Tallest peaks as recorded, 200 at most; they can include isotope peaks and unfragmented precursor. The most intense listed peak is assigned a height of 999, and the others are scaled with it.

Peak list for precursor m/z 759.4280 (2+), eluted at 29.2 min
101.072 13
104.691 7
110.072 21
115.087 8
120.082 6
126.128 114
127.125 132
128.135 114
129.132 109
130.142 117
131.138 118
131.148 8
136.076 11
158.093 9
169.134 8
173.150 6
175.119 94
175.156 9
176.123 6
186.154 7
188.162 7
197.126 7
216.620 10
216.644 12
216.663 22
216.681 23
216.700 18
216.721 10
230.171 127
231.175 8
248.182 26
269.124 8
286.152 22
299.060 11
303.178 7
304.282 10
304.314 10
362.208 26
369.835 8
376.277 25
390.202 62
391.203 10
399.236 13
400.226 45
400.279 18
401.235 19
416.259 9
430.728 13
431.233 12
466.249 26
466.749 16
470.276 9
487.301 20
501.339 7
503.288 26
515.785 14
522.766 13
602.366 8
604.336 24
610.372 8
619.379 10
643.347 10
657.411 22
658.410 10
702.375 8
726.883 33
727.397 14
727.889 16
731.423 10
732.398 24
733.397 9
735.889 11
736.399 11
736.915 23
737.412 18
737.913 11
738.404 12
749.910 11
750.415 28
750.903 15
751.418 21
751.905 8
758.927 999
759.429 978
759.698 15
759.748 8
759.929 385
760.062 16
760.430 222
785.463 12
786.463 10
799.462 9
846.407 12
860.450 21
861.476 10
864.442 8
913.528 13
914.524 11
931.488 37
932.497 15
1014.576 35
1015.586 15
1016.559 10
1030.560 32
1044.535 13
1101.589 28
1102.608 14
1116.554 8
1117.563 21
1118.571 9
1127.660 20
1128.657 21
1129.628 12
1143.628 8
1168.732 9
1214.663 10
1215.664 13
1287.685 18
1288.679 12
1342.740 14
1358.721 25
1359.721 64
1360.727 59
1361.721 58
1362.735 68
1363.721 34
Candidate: [TMT6plex]-C[Carbamidomethyl]LTQQAVALQR via the M+1 peak, probability 0.90 / [TMT6plex]-C[Carbamidomethyl]LHIYSVLGAR, probability 0.05
Another sequence also explains some of the peaks.
Chemical formula: C61[13C]4H114N19[15N]O19S | Share of listed intensity explained: 77% | Backbone bonds with an ion: 10 of 10 | Precursor neutral mass: 1516.841 Da (M+1 peak)
Peaks accounted for for the first candidate: [(101.072, "imm. Q"), (126.128, "reporter ion"), (127.125, "reporter ion"), (128.135, "reporter ion"), (129.132, "reporter ion"), (130.142, "reporter ion"), (131.138, "reporter ion"), (131.148, "reporter ion"), (158.093, "y1-NH3"), (175.119, "y1"), (176.123, "y1 iso1"), (230.171, "intact tag"), (231.175, "intact tag iso1"), (286.152, "y2-NH3"), (303.178, "y2"), (362.208, "a1"), (390.202, "b1"), (391.203, "b1 iso1"), (399.236, "y3-NH3"), (416.259, "y3"), (470.276, "y4-NH3"), (487.301, "y4"), (503.288, "b2"), (604.336, "b3"), (657.411, "y6"), (658.410, "y6 iso1"), (732.398, "b4"), (733.397, "b4 iso1"), (750.415, "precursor-NH3(2+)"), (758.927, "precursor(2+)"), (759.429, "precursor(2+) iso1"), (759.929, "precursor(2+) iso2"), (760.430, "precursor(2+) iso3"), (785.463, "y7"), (786.463, "y7 iso1"), (860.450, "b5"), (913.528, "y8"), (914.524, "y8 iso1"), (931.488, "b6"), (932.497, "b6 iso1"), (1014.576, "y9"), (1015.586, "y9 iso1"), (1030.560, "b7"), (1101.589, "b8"), (1127.660, "y10"), (1128.657, "y10 iso1"), (1214.663, "b9"), (1215.664, "b9 iso1"), (1342.740, "b10")]

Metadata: Organism of origin: Rattus norvegicus. Digestion enzyme: trypsin. MS/MS on Q Exactive HF, fragmentation by HCD.